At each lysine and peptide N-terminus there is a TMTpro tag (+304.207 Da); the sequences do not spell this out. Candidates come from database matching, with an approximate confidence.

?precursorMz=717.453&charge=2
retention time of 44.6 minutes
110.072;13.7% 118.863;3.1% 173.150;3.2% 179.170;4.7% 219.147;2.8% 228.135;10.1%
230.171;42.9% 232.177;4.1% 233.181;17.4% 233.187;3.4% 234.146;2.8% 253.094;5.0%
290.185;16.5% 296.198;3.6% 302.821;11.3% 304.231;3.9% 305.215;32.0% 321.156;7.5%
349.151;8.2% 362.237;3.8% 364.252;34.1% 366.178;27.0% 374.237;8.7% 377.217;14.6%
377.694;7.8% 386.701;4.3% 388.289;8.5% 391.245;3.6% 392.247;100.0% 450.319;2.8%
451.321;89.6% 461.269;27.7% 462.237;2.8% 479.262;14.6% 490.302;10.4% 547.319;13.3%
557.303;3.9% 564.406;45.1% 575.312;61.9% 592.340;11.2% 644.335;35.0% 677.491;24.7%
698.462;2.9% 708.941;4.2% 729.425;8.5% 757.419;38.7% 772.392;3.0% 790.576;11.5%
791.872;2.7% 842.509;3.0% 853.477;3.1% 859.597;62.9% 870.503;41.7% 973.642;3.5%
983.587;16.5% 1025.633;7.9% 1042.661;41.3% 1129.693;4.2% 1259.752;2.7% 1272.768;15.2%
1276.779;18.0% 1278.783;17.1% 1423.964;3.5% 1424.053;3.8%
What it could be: {"SHLDLIK": "45%", "SHDLLLK": "30%", "SHLDLLK": "5%", "anything else": "20%"}
Peaks accounted for (best match): 392.25 (b1) | 451.32 (y1) | 564.41 (y2) | 870.50 (b5) | 1042.66 (y6) | 757.42 (b4) | 364.25 (a1) | 305.22 (intact tag) | 366.18 (HLD internal) | 677.49 (y3) | 983.59 (b6) | 479.26 (HLDL internal) | 110.07 (imm(H)) | 729.43 (a4) | 1025.63 (y6-NH3) | 708.94 (prec-NH3 2+) | 842.51 (a5)

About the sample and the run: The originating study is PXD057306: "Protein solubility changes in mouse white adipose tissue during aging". Derived from Mus musculus. Conditions of this sample: run type: fraction series; material: white adipose tissue; fraction: basic pH reverse phase fraction 40. Digestion of the proteins employed trypsin. MS2 spectra: HCD, acquired on Q Exactive HF.